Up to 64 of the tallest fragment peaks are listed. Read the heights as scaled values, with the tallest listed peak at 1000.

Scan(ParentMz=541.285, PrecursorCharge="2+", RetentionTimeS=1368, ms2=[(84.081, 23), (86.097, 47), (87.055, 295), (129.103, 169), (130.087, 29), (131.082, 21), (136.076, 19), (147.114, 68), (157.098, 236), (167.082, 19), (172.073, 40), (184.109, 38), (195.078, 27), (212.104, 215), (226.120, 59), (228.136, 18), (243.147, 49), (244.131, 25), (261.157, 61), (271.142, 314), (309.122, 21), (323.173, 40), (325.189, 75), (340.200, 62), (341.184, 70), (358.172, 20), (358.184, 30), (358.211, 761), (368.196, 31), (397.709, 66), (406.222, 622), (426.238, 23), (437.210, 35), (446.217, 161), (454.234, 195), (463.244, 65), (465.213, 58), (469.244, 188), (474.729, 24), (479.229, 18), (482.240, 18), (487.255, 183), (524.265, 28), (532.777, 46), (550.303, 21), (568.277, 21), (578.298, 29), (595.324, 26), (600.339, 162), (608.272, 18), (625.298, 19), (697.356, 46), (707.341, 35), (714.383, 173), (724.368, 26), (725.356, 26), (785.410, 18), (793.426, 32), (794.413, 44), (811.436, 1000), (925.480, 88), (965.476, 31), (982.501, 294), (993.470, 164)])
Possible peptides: {"VGNPNIEPNK": "99%"}
Share of listed intensity explained: 88% | Bonds covered: 9 of 9 | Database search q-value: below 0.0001 | Observed mass: 1080.555 Da
Ions assigned: 84.081 (imm K-NH3), 86.097 (imm L/I), 87.055 (imm N), 129.103 (a_2), 130.087 (y_1-NH3), 147.114 (y_1), 157.098 (b_2), 172.073 (int(GN)), 184.109 (int(NP-CO)), 212.104 (int(NP)), 228.136 (int(NI)), 243.147 (a_3), 244.131 (y_2-NH3), 261.157 (y_2), 271.142 (b_3), 325.189 (int(PNI)), 340.200 (y_3-H2O), 341.184 (y_3-NH3), 358.211 (y_3), 368.196 (b_4), 397.709 (y_7-NH3++), 406.222 (y_7++), 454.234 (y_8-H2O++), 463.244 (y_8++), 465.213 (b_5-NH3), 469.244 (y_4-H2O), 482.240 (b_5), 487.255 (y_4), 532.777 (parent-NH3++), 578.298 (b_6-NH3), 595.324 (b_6), 600.339 (y_5), 697.356 (y_6-NH3), 707.341 (b_7-NH3), 714.383 (y_6), 724.368 (b_7), 793.426 (y_7-H2O), 794.413 (y_7-NH3), 811.436 (y_7), 925.480 (y_8), 965.476 (y_9-NH3), 982.501 (y_9)

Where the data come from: The origin of the sample is Prevotella intermedia ATCC 25611 = DSM 20706. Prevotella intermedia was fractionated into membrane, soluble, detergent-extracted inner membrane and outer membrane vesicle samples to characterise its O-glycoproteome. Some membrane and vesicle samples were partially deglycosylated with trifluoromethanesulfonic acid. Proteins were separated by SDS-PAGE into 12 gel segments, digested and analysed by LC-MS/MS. Conditions of this sample: strain: ATCC 25611. The protease used was trypsin. Instrument used: Orbitrap Fusion Lumos.